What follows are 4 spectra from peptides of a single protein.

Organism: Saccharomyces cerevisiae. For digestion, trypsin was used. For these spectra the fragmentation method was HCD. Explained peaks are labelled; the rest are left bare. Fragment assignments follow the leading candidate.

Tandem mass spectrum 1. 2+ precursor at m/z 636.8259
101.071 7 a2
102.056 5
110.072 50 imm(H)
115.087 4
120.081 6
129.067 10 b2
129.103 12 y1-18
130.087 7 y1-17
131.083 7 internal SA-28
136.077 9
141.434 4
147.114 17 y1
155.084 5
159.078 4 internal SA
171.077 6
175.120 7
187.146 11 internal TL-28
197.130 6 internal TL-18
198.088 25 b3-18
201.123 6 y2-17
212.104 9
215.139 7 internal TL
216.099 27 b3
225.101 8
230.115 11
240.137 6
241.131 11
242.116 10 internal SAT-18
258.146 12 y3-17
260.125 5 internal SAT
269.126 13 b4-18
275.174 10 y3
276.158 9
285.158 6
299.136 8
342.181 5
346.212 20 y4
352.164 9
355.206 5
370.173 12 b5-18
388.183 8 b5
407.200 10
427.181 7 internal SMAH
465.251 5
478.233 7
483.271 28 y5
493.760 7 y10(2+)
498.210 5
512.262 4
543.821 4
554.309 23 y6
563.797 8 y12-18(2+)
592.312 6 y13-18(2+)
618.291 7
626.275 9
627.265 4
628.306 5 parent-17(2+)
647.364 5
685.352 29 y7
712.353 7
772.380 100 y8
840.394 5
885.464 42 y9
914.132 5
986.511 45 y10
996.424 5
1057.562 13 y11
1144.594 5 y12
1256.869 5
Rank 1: AGSATLSMAHAGAK
Assignment confidence: 99%

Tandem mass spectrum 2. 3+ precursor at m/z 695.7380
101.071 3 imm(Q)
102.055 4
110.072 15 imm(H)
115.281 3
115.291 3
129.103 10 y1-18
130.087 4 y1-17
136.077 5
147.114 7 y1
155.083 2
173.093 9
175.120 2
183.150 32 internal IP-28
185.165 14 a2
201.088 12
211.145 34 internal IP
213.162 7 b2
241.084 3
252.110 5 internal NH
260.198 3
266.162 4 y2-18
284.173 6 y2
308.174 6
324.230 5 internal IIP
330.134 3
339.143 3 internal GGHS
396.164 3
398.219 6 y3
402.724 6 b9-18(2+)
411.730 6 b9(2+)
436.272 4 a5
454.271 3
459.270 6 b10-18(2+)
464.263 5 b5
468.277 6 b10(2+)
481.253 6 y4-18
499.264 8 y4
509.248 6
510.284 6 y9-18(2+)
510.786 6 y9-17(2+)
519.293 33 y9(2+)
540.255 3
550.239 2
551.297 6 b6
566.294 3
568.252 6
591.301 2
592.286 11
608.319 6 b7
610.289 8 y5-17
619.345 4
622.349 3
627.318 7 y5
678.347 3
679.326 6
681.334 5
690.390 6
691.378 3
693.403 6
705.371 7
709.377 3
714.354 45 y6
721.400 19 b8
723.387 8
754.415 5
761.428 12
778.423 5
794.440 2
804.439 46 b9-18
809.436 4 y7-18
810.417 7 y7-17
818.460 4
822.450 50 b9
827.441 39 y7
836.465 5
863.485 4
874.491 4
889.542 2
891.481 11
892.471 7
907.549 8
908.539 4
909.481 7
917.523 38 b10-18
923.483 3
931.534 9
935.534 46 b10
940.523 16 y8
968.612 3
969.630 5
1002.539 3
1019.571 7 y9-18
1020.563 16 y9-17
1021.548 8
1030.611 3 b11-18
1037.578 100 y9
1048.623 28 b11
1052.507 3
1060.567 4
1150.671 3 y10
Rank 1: VIGGHSGITIIPLISQTNHK
Assignment confidence: 99%

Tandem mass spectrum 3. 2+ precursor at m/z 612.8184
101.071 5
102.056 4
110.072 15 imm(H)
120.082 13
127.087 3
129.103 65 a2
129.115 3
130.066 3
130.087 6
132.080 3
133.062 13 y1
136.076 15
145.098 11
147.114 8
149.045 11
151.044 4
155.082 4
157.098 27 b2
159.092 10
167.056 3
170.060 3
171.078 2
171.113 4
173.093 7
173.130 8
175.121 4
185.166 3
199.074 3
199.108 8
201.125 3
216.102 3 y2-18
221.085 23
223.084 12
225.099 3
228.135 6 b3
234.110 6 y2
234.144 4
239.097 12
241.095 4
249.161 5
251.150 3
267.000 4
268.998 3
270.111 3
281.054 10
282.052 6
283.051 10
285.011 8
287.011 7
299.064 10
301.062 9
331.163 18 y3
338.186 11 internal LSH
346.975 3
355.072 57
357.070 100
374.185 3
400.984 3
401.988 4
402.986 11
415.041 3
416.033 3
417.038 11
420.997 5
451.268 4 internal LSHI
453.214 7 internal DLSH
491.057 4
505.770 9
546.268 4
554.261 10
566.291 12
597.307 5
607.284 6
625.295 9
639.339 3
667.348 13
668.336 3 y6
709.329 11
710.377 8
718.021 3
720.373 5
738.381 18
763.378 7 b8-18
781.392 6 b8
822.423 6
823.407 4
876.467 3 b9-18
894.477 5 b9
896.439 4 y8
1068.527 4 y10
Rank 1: GVATDLSHIPTN
Assignment confidence: 99%

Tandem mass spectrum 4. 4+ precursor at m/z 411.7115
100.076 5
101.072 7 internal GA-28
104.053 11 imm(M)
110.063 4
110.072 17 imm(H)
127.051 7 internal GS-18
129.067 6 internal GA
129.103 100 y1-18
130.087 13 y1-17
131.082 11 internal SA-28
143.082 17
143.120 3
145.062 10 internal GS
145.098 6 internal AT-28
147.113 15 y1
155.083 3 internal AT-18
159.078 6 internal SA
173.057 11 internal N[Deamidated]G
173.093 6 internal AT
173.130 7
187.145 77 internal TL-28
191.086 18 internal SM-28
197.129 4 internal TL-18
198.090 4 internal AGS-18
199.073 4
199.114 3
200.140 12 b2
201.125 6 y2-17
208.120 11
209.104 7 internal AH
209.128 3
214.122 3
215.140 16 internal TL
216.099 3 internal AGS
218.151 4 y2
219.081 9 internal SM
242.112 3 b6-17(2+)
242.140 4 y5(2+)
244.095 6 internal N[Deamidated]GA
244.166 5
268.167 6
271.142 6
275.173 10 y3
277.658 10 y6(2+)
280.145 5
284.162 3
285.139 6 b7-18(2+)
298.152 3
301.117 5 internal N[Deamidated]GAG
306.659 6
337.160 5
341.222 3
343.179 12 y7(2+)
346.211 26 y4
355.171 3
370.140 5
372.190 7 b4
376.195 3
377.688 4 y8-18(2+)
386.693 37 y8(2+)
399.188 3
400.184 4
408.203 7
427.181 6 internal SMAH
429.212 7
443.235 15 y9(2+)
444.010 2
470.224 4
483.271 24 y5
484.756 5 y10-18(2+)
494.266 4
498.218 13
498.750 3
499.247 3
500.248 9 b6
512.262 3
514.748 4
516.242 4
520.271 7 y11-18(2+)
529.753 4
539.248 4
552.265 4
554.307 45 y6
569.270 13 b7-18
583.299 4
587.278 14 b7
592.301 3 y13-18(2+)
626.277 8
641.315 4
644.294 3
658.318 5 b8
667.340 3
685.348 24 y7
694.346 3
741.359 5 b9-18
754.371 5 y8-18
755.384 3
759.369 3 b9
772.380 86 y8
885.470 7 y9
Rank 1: AKN[Deamidated]GAGSATLSMAHAGAK
Assignment confidence: 95%

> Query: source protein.
Malate dehydrogenase, mitochondrial (MDH1, P17505).

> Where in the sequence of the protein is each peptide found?
GVATDLSHIPTN (56-67), VIGGHSGITIIPLISQTNHK (191-210), AKNGAGSATLSMAHAGAK (234-251), AGSATLSMAHAGAK (238-251).

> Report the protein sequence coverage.
Coverage: 50 of 334 residues, 15%.